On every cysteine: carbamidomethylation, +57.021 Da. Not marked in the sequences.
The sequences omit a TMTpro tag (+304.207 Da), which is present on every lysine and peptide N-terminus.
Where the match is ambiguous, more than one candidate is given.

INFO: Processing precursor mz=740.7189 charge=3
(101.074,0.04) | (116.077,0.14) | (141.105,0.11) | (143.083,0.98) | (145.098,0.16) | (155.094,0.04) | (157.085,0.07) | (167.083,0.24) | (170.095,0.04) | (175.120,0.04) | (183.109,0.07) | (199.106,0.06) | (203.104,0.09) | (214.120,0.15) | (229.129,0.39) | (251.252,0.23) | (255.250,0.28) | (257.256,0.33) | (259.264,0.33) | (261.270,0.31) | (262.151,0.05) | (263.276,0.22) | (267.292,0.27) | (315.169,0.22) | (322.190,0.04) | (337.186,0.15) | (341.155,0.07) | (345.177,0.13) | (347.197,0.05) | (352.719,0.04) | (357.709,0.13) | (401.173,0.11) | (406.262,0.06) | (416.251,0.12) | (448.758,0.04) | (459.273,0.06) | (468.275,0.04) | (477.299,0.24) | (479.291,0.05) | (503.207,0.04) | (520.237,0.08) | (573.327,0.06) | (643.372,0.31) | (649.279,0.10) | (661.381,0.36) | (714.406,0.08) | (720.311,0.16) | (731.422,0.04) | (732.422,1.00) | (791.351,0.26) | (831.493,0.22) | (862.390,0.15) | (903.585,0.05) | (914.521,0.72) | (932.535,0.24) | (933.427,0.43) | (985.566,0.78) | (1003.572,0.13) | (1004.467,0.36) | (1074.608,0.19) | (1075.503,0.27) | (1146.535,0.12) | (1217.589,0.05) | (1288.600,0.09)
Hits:
1. TAPSAVTAAAAAAAAAEEESR (confidence 99%)
Theoretical neutral mass: 2219.1354 Da
Error: -0.3 ppm
Explained intensity: 63%
Observed mass: 2219.135 Da
Annotation: 143.083 -> internal AA; 175.120 -> y1; 214.120 -> internal AAA; 262.151 -> y2; 315.169 -> internal TAAA; 406.262 -> b1; 477.299 -> b2; 503.207 -> y4-17; 520.237 -> y4; 643.372 -> b4-18; 649.279 -> y5; 661.381 -> b4; 714.406 -> b5-18; 720.311 -> y6; 732.422 -> b5; 791.351 -> y7; 831.493 -> b6; 862.390 -> y8; 914.521 -> b7-18; 932.535 -> b7; 933.427 -> y9; 985.566 -> b8-18; 1003.572 -> b8; 1004.467 -> y10; 1074.608 -> b9; 1075.503 -> y11; 1146.535 -> y12; 1217.589 -> y13; 1288.600 -> y14

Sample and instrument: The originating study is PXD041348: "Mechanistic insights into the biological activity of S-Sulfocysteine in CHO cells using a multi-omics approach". The sample originates from Cricetulus griseus. Conditions of this sample: run type: fraction series; strain: CHO-K1 GS; material: cells; extract: tryptic peptides, high pH reversed-phase fraction; fraction: fraction 2. Protease: trypsin. For these measurements the instrument was timsTOF Pro.